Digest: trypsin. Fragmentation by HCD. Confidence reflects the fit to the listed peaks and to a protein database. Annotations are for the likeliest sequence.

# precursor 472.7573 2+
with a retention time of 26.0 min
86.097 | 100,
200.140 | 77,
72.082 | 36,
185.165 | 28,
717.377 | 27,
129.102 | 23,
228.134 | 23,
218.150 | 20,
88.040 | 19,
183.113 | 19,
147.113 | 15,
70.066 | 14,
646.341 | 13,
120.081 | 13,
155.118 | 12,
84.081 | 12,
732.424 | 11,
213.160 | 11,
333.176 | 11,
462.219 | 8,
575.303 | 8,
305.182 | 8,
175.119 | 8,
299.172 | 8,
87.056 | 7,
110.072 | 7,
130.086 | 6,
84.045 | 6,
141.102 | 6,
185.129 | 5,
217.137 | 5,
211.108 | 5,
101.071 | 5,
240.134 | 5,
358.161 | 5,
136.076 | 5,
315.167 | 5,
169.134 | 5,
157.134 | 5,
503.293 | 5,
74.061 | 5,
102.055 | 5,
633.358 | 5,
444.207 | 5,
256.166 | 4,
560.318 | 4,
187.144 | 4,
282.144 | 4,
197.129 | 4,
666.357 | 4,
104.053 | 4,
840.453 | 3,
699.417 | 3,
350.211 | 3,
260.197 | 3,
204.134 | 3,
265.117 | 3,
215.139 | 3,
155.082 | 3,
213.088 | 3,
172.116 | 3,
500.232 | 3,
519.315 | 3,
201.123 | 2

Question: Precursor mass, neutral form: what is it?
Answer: Taking the proton mass 1.00728 off the m/z and then multiplying by 2 gives 943.500 Da.

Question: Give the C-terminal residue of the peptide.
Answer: It is lysine (K).

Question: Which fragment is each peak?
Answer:
mz,ion
147.113,y1
218.150,y2
333.176,y3
462.219,y4
575.303,y5
646.341,y6
717.377,y7
228.134,b2
299.172,b3
129.102,y1-H2O
130.086,y1-NH3
201.123,y2-NH3
315.167,y3-H2O
444.207,y4-H2O
211.108,b2-NH3
282.144,b3-NH3
87.056,a1
200.140,a2
157.134,internal-LA-CO
185.129,internal-LA
256.166,internal-LAA
358.161,internal-LED
84.045,E-H2O immonium
84.081,K-NH3 immonium
86.097,L/I immonium
88.040,D immonium
102.055,E immonium

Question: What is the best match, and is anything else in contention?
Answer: NLAALEDAK - high